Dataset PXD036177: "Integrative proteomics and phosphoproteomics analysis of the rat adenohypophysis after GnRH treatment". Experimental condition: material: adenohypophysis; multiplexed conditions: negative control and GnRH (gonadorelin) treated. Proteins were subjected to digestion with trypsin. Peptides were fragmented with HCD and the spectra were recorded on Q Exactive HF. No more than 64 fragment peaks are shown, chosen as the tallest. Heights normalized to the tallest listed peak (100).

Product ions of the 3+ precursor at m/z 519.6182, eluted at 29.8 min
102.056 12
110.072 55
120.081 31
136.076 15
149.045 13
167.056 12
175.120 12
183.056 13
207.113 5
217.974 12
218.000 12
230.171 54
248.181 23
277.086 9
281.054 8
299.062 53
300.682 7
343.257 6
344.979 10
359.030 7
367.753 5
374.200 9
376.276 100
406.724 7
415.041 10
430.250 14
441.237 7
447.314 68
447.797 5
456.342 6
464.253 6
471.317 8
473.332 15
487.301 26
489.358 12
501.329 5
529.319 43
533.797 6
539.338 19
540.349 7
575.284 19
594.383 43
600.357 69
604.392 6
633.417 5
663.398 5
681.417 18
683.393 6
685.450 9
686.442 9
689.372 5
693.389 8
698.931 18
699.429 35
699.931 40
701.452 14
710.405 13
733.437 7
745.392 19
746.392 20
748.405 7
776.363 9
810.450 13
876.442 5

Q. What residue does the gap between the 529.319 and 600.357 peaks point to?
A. The spacing comes out at 71.038. That corresponds to alanine (A), residue mass 71.037.

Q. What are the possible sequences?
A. [+229.1629]-EAVAM[+15.9949]ESFAK[+229.1629]
ID confidence: confident, 99%

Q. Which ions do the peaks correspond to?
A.
Imm-E 102.06
Imm-F 120.08
whole tag 230.17
y1 376.28
b2 430.25
y2 447.31
a3 501.33
b3 529.32
y3 594.38
b4 600.36
y4-18 663.40
y4 681.42
b5-64 683.39
b6 876.44